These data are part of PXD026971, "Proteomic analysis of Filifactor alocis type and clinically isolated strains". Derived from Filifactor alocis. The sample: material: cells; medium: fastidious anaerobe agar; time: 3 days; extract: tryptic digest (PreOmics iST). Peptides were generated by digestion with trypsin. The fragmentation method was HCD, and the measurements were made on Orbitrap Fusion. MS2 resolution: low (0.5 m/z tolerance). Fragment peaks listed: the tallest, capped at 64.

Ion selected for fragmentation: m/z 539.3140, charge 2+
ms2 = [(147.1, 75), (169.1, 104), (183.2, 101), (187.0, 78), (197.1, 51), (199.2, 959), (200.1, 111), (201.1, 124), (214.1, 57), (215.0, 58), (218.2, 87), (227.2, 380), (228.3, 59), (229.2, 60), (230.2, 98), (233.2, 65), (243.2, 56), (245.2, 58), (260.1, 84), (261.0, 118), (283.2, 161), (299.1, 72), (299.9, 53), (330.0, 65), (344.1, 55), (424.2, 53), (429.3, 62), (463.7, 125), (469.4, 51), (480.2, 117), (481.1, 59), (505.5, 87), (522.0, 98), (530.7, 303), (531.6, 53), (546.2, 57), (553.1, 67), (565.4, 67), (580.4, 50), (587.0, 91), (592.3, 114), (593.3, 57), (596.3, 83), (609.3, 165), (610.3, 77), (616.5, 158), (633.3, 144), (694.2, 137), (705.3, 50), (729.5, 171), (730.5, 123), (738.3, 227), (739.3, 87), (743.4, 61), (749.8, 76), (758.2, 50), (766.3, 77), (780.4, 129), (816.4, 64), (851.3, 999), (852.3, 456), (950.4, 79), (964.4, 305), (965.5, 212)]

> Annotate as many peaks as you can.
147.1 y1 +K
260.1 y2 +I
480.2 y4 +GY
609.3 y5 +E
738.3 y6 +E
851.3 y7 +L
964.4 y8 +L
227.2 b2 +IL
243.2 y2-NH3
592.3 y5-NH3
580.4 b5-H2O
199.2 a2
530.7 precursor-H2O(2+)
593.3 y5-NH3 M+1
610.3 y5 M+1
739.3 y6 M+1
852.3 y7 M+1
965.5 y8 M+1

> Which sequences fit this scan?
ILLEEGYIK
ID confidence: very high, 99%

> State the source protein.
Small ribosomal subunit protein uS8 (rpsH, D6GQ58), residues 39 to 47.

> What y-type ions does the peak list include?
y1, y2, y4, y5, y6, y7 and y8.

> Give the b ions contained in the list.
b2.

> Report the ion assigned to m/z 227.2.
m/z 227.2: b2, the first 2 residues (IL), charge 1+.